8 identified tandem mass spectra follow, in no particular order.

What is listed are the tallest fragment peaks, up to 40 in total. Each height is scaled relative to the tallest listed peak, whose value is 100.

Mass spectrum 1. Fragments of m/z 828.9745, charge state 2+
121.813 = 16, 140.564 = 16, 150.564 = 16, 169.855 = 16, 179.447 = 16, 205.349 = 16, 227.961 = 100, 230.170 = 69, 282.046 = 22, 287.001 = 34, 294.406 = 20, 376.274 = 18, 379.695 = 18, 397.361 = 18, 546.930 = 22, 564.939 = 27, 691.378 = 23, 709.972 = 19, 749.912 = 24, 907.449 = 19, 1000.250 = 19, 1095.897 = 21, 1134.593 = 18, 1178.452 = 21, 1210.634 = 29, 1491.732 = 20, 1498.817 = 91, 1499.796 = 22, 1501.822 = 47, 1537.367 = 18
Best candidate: (+229.16)-YK(+229.16)TDDEAK(+229.16)
Confidence: highly likely
Fragment annotation:
121.813 = 16 [unassigned], 140.564 = 16 [unassigned], 150.564 = 16 [unassigned], 169.855 = 16 [unassigned], 179.447 = 16 [unassigned], 205.349 = 16 [unassigned], 227.961 = 100 [unassigned], 230.170 = 69 [tag ion], 282.046 = 22 [unassigned], 287.001 = 34 [unassigned], 294.406 = 20 [unassigned], 376.274 = 18 [y1], 379.695 = 18 [unassigned], 397.361 = 18 [unassigned], 546.930 = 22 [unassigned], 564.939 = 27 [unassigned], 691.378 = 23 [y4], 709.972 = 19 [unassigned], 749.912 = 24 [unassigned], 907.449 = 19 [y6], 1000.250 = 19 [unassigned], 1095.897 = 21 [unassigned], 1134.593 = 18 [unassigned], 1178.452 = 21 [unassigned], 1210.634 = 29 [b6], 1491.732 = 20 [unassigned], 1498.817 = 91 [unassigned], 1499.796 = 22 [unassigned], 1501.822 = 47 [unassigned], 1537.367 = 18 [unassigned]

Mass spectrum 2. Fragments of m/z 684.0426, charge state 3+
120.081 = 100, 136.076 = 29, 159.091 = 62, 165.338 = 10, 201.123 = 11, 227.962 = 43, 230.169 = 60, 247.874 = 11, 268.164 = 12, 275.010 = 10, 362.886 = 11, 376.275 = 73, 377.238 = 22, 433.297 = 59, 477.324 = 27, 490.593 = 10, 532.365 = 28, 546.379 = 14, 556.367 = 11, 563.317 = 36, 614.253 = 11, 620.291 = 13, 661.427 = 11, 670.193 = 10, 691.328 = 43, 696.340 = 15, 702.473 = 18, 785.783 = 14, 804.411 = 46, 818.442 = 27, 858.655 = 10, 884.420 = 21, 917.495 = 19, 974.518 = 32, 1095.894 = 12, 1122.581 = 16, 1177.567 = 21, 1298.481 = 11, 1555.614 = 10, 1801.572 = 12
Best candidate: (+229.16)-FWPTGWGDLTNLGK(+229.16)
Confidence: highly likely
Fragment annotation:
120.081 = 100 [imm. F], 136.076 = 29 [unassigned], 159.091 = 62 [imm. W], 165.338 = 10 [unassigned], 201.123 = 11 [unassigned], 227.962 = 43 [unassigned], 230.169 = 60 [tag ion], 247.874 = 11 [unassigned], 268.164 = 12 [unassigned], 275.010 = 10 [unassigned], 362.886 = 11 [unassigned], 376.275 = 73 [y1], 377.238 = 22 [b1], 433.297 = 59 [y2], 477.324 = 27 [unassigned], 490.593 = 10 [unassigned], 532.365 = 28 [unassigned], 546.379 = 14 [y3], 556.367 = 11 [unassigned], 563.317 = 36 [b2], 614.253 = 11 [internal PTGWGD], 620.291 = 13 [unassigned], 661.427 = 11 [unassigned], 670.193 = 10 [unassigned], 691.328 = 43 [unassigned], 696.340 = 15 [unassigned], 702.473 = 18 [unassigned], 785.783 = 14 [unassigned], 804.411 = 46 [unassigned], 818.442 = 27 [b5], 858.655 = 10 [unassigned], 884.420 = 21 [unassigned], 917.495 = 19 [unassigned], 974.518 = 32 [unassigned], 1095.894 = 12 [unassigned], 1122.581 = 16 [unassigned], 1177.567 = 21 [unassigned], 1298.481 = 11 [unassigned], 1555.614 = 10 [unassigned], 1801.572 = 12 [unassigned]

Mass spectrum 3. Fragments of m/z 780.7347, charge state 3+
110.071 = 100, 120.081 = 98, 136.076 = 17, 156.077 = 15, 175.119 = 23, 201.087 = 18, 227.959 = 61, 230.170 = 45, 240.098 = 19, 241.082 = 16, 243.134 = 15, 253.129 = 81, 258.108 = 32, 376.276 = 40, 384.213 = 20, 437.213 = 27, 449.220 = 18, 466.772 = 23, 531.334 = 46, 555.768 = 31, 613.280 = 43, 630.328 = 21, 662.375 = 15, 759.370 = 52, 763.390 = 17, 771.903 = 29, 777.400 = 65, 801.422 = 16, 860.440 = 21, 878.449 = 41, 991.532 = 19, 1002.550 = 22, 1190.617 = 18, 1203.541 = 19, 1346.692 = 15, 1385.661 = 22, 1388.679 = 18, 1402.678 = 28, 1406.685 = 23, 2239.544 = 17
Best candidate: (+229.16)-AEAEEHVDDILESLQGLSR
Confidence: highly likely
Fragment annotation:
110.071 = 100 [imm. H], 120.081 = 98 [unassigned], 136.076 = 17 [unassigned], 156.077 = 15 [unassigned], 175.119 = 23 [y1], 201.087 = 18 [unassigned], 227.959 = 61 [unassigned], 230.170 = 45 [tag ion], 240.098 = 19 [unassigned], 241.082 = 16 [unassigned], 243.134 = 15 [unassigned], 253.129 = 81 [unassigned], 258.108 = 32 [unassigned], 376.276 = 40 [unassigned], 384.213 = 20 [unassigned], 437.213 = 27 [unassigned], 449.220 = 18 [unassigned], 466.772 = 23 [unassigned], 531.334 = 46 [unassigned], 555.768 = 31 [b8++], 613.280 = 43 [b9++], 630.328 = 21 [b4], 662.375 = 15 [unassigned], 759.370 = 52 [b5], 763.390 = 17 [unassigned], 771.903 = 29 [unassigned], 777.400 = 65 [unassigned], 801.422 = 16 [unassigned], 860.440 = 21 [unassigned], 878.449 = 41 [unassigned], 991.532 = 19 [unassigned], 1002.550 = 22 [y9], 1190.617 = 18 [unassigned], 1203.541 = 19 [unassigned], 1346.692 = 15 [unassigned], 1385.661 = 22 [unassigned], 1388.679 = 18 [unassigned], 1402.678 = 28 [unassigned], 1406.685 = 23 [unassigned], 2239.544 = 17 [unassigned]

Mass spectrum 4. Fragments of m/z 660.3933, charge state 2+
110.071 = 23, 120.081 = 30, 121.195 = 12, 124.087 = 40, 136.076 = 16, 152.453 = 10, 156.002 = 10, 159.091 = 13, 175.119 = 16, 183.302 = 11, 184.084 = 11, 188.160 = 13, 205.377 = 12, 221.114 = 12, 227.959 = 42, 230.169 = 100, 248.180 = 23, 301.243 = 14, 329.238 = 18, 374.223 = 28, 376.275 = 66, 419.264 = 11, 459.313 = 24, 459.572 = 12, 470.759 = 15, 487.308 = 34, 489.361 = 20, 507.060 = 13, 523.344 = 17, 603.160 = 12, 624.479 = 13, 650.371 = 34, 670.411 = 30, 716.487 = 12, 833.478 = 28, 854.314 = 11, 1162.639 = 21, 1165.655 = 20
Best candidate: (+229.16)-GSLYFFK(+229.16)
Confidence: almost certain
Fragment annotation:
110.071 = 23 [unassigned], 120.081 = 30 [imm. F], 121.195 = 12 [unassigned], 124.087 = 40 [unassigned], 136.076 = 16 [imm. Y], 152.453 = 10 [unassigned], 156.002 = 10 [unassigned], 159.091 = 13 [unassigned], 175.119 = 16 [unassigned], 183.302 = 11 [unassigned], 184.084 = 11 [unassigned], 188.160 = 13 [unassigned], 205.377 = 12 [unassigned], 221.114 = 12 [unassigned], 227.959 = 42 [unassigned], 230.169 = 100 [tag ion], 248.180 = 23 [unassigned], 301.243 = 14 [unassigned], 329.238 = 18 [unassigned], 374.223 = 28 [b2], 376.275 = 66 [y1], 419.264 = 11 [unassigned], 459.313 = 24 [a3], 459.572 = 12 [unassigned], 470.759 = 15 [unassigned], 487.308 = 34 [b3], 489.361 = 20 [unassigned], 507.060 = 13 [unassigned], 523.344 = 17 [y2], 603.160 = 12 [unassigned], 624.479 = 13 [unassigned], 650.371 = 34 [b4], 670.411 = 30 [y3], 716.487 = 12 [unassigned], 833.478 = 28 [y4], 854.314 = 11 [unassigned], 1162.639 = 21 [unassigned], 1165.655 = 20 [unassigned]

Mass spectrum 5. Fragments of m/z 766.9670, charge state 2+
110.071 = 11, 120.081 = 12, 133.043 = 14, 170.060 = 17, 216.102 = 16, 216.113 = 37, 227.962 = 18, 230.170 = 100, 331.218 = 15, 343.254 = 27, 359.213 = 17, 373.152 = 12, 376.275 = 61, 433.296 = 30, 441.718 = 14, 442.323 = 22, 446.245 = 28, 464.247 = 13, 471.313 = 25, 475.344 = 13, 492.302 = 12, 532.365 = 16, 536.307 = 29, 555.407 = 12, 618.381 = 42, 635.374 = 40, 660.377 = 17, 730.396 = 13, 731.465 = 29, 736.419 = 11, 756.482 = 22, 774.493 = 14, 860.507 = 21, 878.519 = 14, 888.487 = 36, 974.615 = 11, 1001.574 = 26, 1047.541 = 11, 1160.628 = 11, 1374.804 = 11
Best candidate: (+229.16)-ESITVELVGK(+229.16)
Confidence: almost certain
Fragment annotation:
110.071 = 11 [unassigned], 120.081 = 12 [unassigned], 133.043 = 14 [unassigned], 170.060 = 17 [unassigned], 216.102 = 16 [unassigned], 216.113 = 37 [unassigned], 227.962 = 18 [unassigned], 230.170 = 100 [tag ion], 331.218 = 15 [a1], 343.254 = 27 [unassigned], 359.213 = 17 [b1], 373.152 = 12 [unassigned], 376.275 = 61 [y1], 433.296 = 30 [y2], 441.718 = 14 [unassigned], 442.323 = 22 [unassigned], 446.245 = 28 [b2], 464.247 = 13 [unassigned], 471.313 = 25 [unassigned], 475.344 = 13 [unassigned], 492.302 = 12 [unassigned], 532.365 = 16 [y3], 536.307 = 29 [unassigned], 555.407 = 12 [unassigned], 618.381 = 42 [unassigned], 635.374 = 40 [unassigned], 660.377 = 17 [b4], 730.396 = 13 [unassigned], 731.465 = 29 [unassigned], 736.419 = 11 [unassigned], 756.482 = 22 [y5-H2O], 774.493 = 14 [y5], 860.507 = 21 [unassigned], 878.519 = 14 [unassigned], 888.487 = 36 [b6], 974.615 = 11 [y7], 1001.574 = 26 [b7], 1047.541 = 11 [unassigned], 1160.628 = 11 [unassigned], 1374.804 = 11 [unassigned]

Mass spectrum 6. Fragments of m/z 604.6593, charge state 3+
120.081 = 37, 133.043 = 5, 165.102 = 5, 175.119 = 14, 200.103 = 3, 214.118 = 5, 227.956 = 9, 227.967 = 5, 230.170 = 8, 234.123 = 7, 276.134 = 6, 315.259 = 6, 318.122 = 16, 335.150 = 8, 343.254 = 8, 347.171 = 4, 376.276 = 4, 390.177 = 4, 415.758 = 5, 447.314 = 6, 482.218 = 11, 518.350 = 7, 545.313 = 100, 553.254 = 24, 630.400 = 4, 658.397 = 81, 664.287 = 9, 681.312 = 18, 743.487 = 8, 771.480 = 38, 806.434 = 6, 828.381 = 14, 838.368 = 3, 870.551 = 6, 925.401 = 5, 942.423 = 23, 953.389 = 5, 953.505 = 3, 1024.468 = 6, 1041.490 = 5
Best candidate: (+229.16)-ISDLIVNFQAFC(+57.02)R
Confidence: almost certain
Fragment annotation:
120.081 = 37 [imm. F], 133.043 = 5 [imm. C(cam)], 165.102 = 5 [unassigned], 175.119 = 14 [y1], 200.103 = 3 [internal QA], 214.118 = 5 [internal VN], 227.956 = 9 [unassigned], 227.967 = 5 [unassigned], 230.170 = 8 [tag ion], 234.123 = 7 [unassigned], 276.134 = 6 [internal FQ], 315.259 = 6 [a1], 318.122 = 16 [y2-NH3], 335.150 = 8 [y2], 343.254 = 8 [b1], 347.171 = 4 [internal FQA], 376.276 = 4 [unassigned], 390.177 = 4 [internal NFQ], 415.758 = 5 [unassigned], 447.314 = 6 [unassigned], 482.218 = 11 [y3], 518.350 = 7 [unassigned], 545.313 = 100 [b3], 553.254 = 24 [y4], 630.400 = 4 [a4], 658.397 = 81 [b4], 664.287 = 9 [y5-NH3], 681.312 = 18 [y5], 743.487 = 8 [a5], 771.480 = 38 [b5], 806.434 = 6 [unassigned], 828.381 = 14 [y6], 838.368 = 3 [unassigned], 870.551 = 6 [b6], 925.401 = 5 [y7-NH3], 942.423 = 23 [y7], 953.389 = 5 [unassigned], 953.505 = 3 [unassigned], 1024.468 = 6 [y8-NH3], 1041.490 = 5 [y8]

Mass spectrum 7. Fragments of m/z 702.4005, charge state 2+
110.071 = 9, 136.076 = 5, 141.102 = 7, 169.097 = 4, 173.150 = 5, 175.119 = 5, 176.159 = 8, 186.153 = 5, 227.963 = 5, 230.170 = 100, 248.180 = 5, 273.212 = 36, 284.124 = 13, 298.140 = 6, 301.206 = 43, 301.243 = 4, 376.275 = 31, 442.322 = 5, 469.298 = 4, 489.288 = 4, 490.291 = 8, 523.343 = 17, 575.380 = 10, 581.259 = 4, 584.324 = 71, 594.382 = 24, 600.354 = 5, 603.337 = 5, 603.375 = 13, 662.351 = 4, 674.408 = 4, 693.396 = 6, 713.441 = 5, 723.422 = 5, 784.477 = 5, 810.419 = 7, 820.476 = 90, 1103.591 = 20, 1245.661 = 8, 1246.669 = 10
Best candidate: (+229.16)-APADPEAFK(+229.16)
Confidence: almost certain
Fragment annotation:
110.071 = 9 [unassigned], 136.076 = 5 [unassigned], 141.102 = 7 [internal PA-CO], 169.097 = 4 [internal PA], 173.150 = 5 [unassigned], 175.119 = 5 [unassigned], 176.159 = 8 [unassigned], 186.153 = 5 [unassigned], 227.963 = 5 [unassigned], 230.170 = 100 [tag ion], 248.180 = 5 [unassigned], 273.212 = 36 [a1], 284.124 = 13 [internal PAD], 298.140 = 6 [internal PEA], 301.206 = 43 [b1], 301.243 = 4 [unassigned], 376.275 = 31 [y1], 442.322 = 5 [unassigned], 469.298 = 4 [b3], 489.288 = 4 [unassigned], 490.291 = 8 [unassigned], 523.343 = 17 [y2], 575.380 = 10 [unassigned], 581.259 = 4 [internal PADPEA], 584.324 = 71 [b4], 594.382 = 24 [y3], 600.354 = 5 [unassigned], 603.337 = 5 [unassigned], 603.375 = 13 [unassigned], 662.351 = 4 [unassigned], 674.408 = 4 [unassigned], 693.396 = 6 [p-H2O++], 713.441 = 5 [unassigned], 723.422 = 5 [y4], 784.477 = 5 [unassigned], 810.419 = 7 [b6], 820.476 = 90 [y5], 1103.591 = 20 [y8], 1245.661 = 8 [unassigned], 1246.669 = 10 [unassigned]

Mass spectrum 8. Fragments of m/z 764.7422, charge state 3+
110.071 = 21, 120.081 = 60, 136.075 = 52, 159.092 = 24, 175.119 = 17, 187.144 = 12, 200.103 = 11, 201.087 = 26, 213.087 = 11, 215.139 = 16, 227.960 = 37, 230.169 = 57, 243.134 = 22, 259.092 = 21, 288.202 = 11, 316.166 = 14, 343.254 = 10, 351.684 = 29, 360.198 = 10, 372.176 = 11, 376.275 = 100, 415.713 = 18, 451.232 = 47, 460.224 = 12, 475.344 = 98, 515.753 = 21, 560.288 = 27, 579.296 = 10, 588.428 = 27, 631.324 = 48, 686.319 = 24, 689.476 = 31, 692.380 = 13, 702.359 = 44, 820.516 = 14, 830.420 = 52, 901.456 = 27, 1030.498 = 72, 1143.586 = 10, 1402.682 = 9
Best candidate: (+229.16)-SNEAAQAEIEEAMTIVK(+229.16)
Confidence: almost certain
Fragment annotation:
110.071 = 21 [unassigned], 120.081 = 60 [unassigned], 136.075 = 52 [unassigned], 159.092 = 24 [unassigned], 175.119 = 17 [unassigned], 187.144 = 12 [internal TI-CO], 200.103 = 11 [internal AQ], 201.087 = 26 [internal EA], 213.087 = 11 [unassigned], 215.139 = 16 [internal TI], 227.960 = 37 [unassigned], 230.169 = 57 [tag ion], 243.134 = 22 [internal EI], 259.092 = 21 [internal EE], 288.202 = 11 [unassigned], 316.166 = 14 [unassigned], 343.254 = 10 [unassigned], 351.684 = 29 [unassigned], 360.198 = 10 [unassigned], 372.176 = 11 [internal EIE], 376.275 = 100 [y1], 415.713 = 18 [unassigned], 451.232 = 47 [unassigned], 460.224 = 12 [unassigned], 475.344 = 98 [y2], 515.753 = 21 [unassigned], 560.288 = 27 [b3], 579.296 = 10 [unassigned], 588.428 = 27 [y3], 631.324 = 48 [b4], 686.319 = 24 [unassigned], 689.476 = 31 [y4], 692.380 = 13 [unassigned], 702.359 = 44 [b5], 820.516 = 14 [y5], 830.420 = 52 [b6], 901.456 = 27 [b7], 1030.498 = 72 [b8], 1143.586 = 10 [b9], 1402.682 = 9 [unassigned]

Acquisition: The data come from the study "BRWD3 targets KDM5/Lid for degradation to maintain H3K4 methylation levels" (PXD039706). Origin (species): Drosophila melanogaster. Sample details: material: embryos; time: 18-24 h after egg laying; extract: anti-HA immunoprecipitation; mixed conditions: BRWD3-HA IP and Oregon-R control IP, 3 replicates each. Proteolysis was carried out with trypsin. Spectra were recorded on Orbitrap Fusion using HCD fragmentation.